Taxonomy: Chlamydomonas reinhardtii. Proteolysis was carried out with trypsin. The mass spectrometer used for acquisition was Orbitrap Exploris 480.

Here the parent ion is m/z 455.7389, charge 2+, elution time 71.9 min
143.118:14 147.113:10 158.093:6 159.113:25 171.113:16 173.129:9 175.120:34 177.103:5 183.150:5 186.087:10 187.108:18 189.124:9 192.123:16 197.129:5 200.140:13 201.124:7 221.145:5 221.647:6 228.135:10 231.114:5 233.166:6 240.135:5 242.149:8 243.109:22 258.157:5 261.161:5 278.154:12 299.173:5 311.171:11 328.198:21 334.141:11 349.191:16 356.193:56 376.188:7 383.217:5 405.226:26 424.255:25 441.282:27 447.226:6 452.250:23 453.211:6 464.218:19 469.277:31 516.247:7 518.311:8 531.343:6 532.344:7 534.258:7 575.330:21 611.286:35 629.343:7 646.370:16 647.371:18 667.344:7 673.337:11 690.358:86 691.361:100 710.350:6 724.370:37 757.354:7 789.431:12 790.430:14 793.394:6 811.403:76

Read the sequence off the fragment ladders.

Precursor m/z 455.7389, charge 2+, neutral mass 909.463 Da.

y series, C-terminal end first, starting from the mass of water plus a proton (19.018):
y1 147.113: +128.095 = K
y2 278.154: +131.041 = M
y3 349.191: +71.037 = A
y4 464.218: +115.027 = D
y5 611.286: +147.068 = F
y6 724.370: +113.084 = L/I
y7 811.403: +87.033 = S
What is left from the last y ion to MH+: 99.07 = V

So the match is VSLFDAMK, and its mass works out to 909.463 Da. These steps cannot tell L from I.

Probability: 99%
Fragment matches:
| m/z | ion |
|---|---|
| 147.113 | y1 |
| 278.154 | y2 |
| 349.191 | y3 |
| 464.218 | y4 |
| 611.286 | y5 |
| 724.370 | y6 |
| 811.403 | y7 |
| 187.108 | b2 |
| 793.394 | y7-H2O |
| 159.113 | a2 |
| 447.226 | parent-NH3^2 |
| 334.141 | FDA internal |
| 376.188 | LFD internal |